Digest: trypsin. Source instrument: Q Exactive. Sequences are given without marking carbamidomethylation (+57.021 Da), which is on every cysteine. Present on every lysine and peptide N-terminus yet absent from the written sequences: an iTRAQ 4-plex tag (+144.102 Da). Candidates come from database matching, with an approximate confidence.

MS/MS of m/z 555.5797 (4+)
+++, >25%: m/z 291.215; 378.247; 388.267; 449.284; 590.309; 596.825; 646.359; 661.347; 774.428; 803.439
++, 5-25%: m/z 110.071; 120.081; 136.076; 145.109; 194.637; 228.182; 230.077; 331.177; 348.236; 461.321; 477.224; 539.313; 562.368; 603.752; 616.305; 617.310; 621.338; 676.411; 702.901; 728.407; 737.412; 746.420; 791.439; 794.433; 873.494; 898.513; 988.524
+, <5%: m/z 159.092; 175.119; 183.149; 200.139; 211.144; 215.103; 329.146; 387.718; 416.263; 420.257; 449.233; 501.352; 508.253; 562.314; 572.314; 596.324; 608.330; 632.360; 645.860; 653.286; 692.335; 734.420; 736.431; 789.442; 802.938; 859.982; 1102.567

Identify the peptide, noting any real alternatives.
SASSTNLKDVLSNLIPK
How sure: confident, 99%
Close rivals: none in contention

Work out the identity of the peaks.
291.215 y1
388.267 y2
194.637 y2^2+
501.352 y3
692.335 b6
539.313 b8^2+
596.825 b9^2+
646.359 b10^2+
702.901 b11^2+
746.420 b12^2+
803.439 b13^2+
859.982 b14^2+
737.412 b12-18^2+
794.433 b13-18^2+
183.149 internal IP-28
211.144 internal IP
215.103 internal DV
145.109 intact tag

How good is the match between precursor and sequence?
Using the theoretical m/z of 555.5797, one obtains an error of -0.1 ppm.

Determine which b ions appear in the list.
b6, b8, b9, b10, b11, b12, b13 and b14.

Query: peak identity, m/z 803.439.
m/z 803.439 is b13^2+: the first 13 residues (SASSTNLKDVLSN), charge 2+.